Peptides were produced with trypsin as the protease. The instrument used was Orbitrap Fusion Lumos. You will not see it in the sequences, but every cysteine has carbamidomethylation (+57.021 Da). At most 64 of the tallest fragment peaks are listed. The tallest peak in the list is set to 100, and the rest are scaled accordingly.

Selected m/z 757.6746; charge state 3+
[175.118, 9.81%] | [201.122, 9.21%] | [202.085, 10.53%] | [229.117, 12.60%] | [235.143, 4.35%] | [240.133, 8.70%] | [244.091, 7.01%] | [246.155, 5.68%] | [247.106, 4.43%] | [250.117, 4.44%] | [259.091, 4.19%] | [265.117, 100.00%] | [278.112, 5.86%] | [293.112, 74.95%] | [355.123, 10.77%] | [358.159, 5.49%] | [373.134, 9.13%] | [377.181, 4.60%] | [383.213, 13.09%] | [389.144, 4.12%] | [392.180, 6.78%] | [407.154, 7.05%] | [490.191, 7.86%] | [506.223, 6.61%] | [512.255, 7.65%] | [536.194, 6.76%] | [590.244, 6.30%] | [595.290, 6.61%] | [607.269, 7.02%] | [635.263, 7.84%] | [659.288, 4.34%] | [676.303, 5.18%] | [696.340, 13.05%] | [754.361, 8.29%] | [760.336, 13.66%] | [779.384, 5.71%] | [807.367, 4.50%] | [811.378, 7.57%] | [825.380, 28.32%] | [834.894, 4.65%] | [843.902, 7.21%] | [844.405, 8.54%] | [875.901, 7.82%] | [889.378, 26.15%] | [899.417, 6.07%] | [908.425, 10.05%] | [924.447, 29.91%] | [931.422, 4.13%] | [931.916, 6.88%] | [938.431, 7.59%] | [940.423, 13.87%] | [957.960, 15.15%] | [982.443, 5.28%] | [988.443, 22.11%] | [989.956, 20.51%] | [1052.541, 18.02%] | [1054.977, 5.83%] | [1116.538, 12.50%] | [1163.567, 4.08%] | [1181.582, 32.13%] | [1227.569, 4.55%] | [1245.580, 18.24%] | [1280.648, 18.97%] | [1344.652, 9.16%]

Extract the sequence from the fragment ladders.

The precursor ion at m/z 757.6746 carries charge 3+, so its neutral mass is 2270.002 Da.

y series | from C-terminus | start H2O + H+ (19.018):
y1 175.118: +156.100 = R
y2 246.155: +71.037 = A
y3 383.213: +137.058 = H
y4 512.255: +129.042 = E
y5 659.288: +147.033 = M(+15.99)
y6 760.336: +101.048 = T
y7 889.378: +129.042 = E
y8 988.443: +99.065 = V
y9 1116.538: +128.095 = K
y10 1245.580: +129.042 = E
y11 1344.652: +99.072 = V
From the end of the y ladder to the whole peptide (MH+): 926.36 = residues not identified by this step

b-ion ladder, read starting at the N-terminus, from a single proton (1.007):
b2 293.112: +292.105 = perhaps E + Y (order unknown)
b3 392.180: +99.068 = V

The complement of y 1344.652 lies 535.18 from b 392.180: residues not identified by this step

Partial sequence: [292.105]V[535.18]VEKVETM[Oxidation]EHAR.

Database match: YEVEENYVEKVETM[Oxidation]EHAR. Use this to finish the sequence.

292.105: YE, 292.106 by calculation
535.18: EENY, 535.191 by calculation
Peptide mass: 2270.016 Da (calculated).

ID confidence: near certain, 99%
Fragment assignments: y1+ at 175.118, y2+ at 246.155, y3+ at 383.213, y4+ at 512.255, y5+ at 659.288, y6+ at 760.336, y7+ at 889.378, y8+ at 988.443, y9+ at 1116.538, y10+ at 1245.580, y11+ at 1344.652, y12++ at 754.361, y13++ at 811.378, y14++ at 875.901, y15++ at 940.423, y16++ at 989.956, b2+ at 293.112, b3+ at 392.180, y5-CH4SO+ at 595.290, y6-CH4SO+ at 696.340, y7-CH4SO+ at 825.380, y8-CH4SO+ at 924.447, y9-CH4SO+ at 1052.541, y10-CH4SO+ at 1181.582, y10-H2O+ at 1227.569, y11-CH4SO+ at 1280.648, y13-CH4SO++ at 779.384, y14-CH4SO++ at 843.902, y15-CH4SO++ at 908.425, y15-H2O++ at 931.422, y15-NH3++ at 931.916, y16-CH4SO++ at 957.960, a2+ at 265.117, internal-EV-CO at 201.122, internal-EV at 229.117, internal-EN at 244.091, internal-NY-CO at 250.117, internal-EE at 259.091, internal-NY at 278.112, internal-EEN-H2O at 355.123, internal-EVE at 358.159, internal-EEN at 373.134, internal-NYV at 377.181, internal-ENY-H2O at 389.144, internal-ENY at 407.154, internal-ENYV at 506.223, internal-EENY at 536.194, y14-CH4SO++ isotope at 844.405